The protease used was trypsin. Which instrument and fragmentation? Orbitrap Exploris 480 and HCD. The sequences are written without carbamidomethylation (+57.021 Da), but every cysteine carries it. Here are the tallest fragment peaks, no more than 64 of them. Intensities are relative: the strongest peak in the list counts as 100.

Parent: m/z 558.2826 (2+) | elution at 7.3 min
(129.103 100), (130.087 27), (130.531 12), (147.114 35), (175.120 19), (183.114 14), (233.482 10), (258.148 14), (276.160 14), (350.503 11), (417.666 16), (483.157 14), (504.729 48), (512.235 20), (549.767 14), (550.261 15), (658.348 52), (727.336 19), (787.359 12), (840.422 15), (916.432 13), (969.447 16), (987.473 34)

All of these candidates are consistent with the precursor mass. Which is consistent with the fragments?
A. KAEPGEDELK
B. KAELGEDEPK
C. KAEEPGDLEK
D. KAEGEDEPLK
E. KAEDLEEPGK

Candidate C, KAEEPGDLEK. Counting the matched b and y ions gives 5 for A, 4 for B, 8 for C, 4 for D and 4 for E.

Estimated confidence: 99%
Ions assigned: 129.103 -> y1-H2O+, 130.087 -> y1-NH3+, 147.114 -> y1+, 183.114 -> b2-NH3+, 258.148 -> y2-H2O+, 276.160 -> y2+, 549.767 -> parent-NH3++, 658.348 -> y6+, 727.336 -> b7+, 840.422 -> b8+, 916.432 -> y8+, 969.447 -> b9+, 987.473 -> y9+